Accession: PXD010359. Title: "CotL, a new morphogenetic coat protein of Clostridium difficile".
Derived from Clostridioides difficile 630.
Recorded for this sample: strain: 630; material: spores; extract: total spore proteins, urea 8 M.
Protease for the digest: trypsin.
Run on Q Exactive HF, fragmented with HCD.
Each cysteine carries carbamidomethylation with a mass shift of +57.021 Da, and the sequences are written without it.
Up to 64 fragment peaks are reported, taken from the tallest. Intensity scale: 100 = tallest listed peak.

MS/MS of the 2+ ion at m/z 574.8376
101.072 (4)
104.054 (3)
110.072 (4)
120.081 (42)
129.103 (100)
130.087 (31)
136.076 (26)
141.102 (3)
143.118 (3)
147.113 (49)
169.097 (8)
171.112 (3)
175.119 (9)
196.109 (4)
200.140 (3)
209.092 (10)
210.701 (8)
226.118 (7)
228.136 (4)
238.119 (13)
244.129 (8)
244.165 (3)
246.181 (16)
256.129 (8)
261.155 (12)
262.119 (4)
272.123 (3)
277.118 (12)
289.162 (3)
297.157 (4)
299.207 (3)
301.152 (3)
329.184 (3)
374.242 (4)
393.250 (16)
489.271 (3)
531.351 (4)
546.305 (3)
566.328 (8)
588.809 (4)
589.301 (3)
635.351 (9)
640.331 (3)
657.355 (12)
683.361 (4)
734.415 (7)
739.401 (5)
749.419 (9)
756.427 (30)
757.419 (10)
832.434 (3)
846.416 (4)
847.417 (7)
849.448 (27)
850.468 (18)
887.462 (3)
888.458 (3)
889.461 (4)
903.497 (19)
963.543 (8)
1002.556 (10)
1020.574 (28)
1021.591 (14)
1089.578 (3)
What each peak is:
147.113: y1
246.181: y2
393.250: y3
749.419: y6
850.468: y7
963.543: y8
1020.574: y9
299.207: b3
657.355: b6
329.184: b6^2+
756.427: b7
903.497: b8
1002.556: b9
129.103: y1-H2O
130.087: y1-NH3
169.097: b2-NH3
640.331: b6-NH3
739.401: b7-NH3
566.328: precursor-NH3^2+
143.118: int. GL-CO
171.112: int. GL
200.140: int. QV-CO
228.136: int. QV
101.072: imm Q
120.081: imm F
Best candidate: KGLTEQVFVK
Confidence: high
Alternatives: nothing close
Modifications: none
Calculated monoisotopic mass: 1147.6601 Da
Bond coverage: 8 of 9
Taxon: Clostridioides difficile
Stretches of unproven order: E5-Q6